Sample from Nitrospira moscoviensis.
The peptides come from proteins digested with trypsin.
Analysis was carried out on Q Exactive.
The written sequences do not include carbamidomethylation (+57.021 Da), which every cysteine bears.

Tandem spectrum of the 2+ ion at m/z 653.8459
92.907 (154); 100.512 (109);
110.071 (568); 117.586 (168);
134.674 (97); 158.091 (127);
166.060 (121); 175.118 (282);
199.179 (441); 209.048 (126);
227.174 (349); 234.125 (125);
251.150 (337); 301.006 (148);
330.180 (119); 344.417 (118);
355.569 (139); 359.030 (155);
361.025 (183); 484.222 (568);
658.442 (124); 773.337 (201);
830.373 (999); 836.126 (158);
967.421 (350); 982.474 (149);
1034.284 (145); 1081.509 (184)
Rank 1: LIIHGSNSFYR [0.90]
Chemical formula: C60H91N17O16
Theoretical neutral mass: 1305.6830 Da
Precursor mass error: -4.4 ppm
Intensity explained: 60%
Backbone bonds with an ion: 4 of 10
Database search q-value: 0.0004
Taxon: Nitrospira moscoviensis
Order not fixed by the main ion series: G5-Y10
Annotated peaks: 175.12 y1, 830.37 y7, 967.42 y8, 484.22 y8²⁺, 227.17 b2, 158.09 y1-NH3, 199.18 a2, 251.15 internal-IH, 110.07 imm(H)